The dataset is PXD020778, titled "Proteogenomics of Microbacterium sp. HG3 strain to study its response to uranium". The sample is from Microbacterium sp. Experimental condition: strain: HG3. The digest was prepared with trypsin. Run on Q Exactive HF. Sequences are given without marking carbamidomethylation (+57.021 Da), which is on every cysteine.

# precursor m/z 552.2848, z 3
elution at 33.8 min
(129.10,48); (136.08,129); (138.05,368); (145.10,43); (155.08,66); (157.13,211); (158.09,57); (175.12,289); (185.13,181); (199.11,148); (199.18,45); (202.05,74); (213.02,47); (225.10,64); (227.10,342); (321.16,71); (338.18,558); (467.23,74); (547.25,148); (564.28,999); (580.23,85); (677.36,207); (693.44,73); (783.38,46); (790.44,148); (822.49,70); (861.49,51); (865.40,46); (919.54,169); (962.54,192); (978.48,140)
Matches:
1) AM[+15.9949]HSHITALLPEYR: 0.99
Molecular formula: C73H115N21O21S; Bonds covered: 9 of 13; Measured neutral mass: 1653.833 Da; Order not fixed by the main ion series: A1-H5
Fragment annotation:
* 136.08 = immonium Y
* 155.08 = b2-CH4SO
* 157.13 = AL-CO internal
* 158.09 = y1-NH3
* 175.12 = y1
* 185.13 = AL internal
* 199.11 = PE-CO internal
* 225.10 = HS internal
* 227.10 = PE internal
* 321.16 = y2-NH3
* 338.18 = y2
* 467.23 = y3
* 547.25 = y4-NH3
* 564.28 = y4
* 580.23 = b5
* 677.36 = y5
* 790.44 = y6
* 861.49 = y7
* 865.40 = b8
* 962.54 = y8
* 978.48 = b9